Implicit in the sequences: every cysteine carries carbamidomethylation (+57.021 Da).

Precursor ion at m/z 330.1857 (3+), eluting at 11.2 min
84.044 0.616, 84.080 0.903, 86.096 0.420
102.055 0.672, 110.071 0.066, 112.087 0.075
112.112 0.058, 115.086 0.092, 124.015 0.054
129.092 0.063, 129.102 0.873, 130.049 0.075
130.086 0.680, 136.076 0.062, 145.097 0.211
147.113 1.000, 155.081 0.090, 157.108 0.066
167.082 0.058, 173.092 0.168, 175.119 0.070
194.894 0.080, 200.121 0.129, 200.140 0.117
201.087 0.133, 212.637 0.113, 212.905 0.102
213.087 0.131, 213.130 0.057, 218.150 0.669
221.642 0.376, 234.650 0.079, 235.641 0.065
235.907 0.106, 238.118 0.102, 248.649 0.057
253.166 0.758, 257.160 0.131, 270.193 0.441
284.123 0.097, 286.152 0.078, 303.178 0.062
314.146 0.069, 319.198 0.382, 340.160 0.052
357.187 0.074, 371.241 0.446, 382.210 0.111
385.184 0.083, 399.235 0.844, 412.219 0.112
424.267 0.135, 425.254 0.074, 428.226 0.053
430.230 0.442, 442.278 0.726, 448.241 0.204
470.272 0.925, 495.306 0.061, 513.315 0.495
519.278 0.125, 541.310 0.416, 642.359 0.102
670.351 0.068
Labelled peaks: {"y1": 147.113, "y2": 218.150, "y3": 319.198, "y4": 448.241, "y5": 519.278, "b2": 270.193, "b3": 399.235, "b3(2+)": 200.121, "b4": 470.272, "b4(2+)": 235.641, "b5": 541.310, "b6": 670.351, "y1-H2O": 129.102, "y1-NH3": 130.086, "y2-H2O": 200.140, "y4-H2O": 430.230, "b2-NH3": 253.166, "b3-NH3": 382.210, "a3": 371.241, "a4": 442.278, "a5": 513.315, "a6": 642.359, "internal-TA-CO": 145.097, "internal-TA-H2O": 155.081, "internal-TA": 173.092, "internal-EA": 201.087, "internal-RE": 286.152, "internal-REA": 357.187, "internal-REAA": 428.226, "Imm-E-H2O": 84.044, "Imm-K-NH3": 84.080, "Imm-L/I": 86.096, "Imm-E": 102.055, "Imm-R-NH3": 112.087}
Ranking: {"LREAAETAK": "near certain, 99%"}
Monoisotopic mass: 987.5349 Da; Explained intensity: 83%; Bonds covered: 7 of 8

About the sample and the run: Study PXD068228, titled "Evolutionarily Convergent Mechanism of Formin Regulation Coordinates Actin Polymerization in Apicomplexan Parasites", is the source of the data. Taxonomy: Toxoplasma gondii ME49. Sample conditions: strain: ME49; extract: in-gel tryptic digest. The digesting enzyme was trypsin. Spectrometer: Orbitrap Eclipse.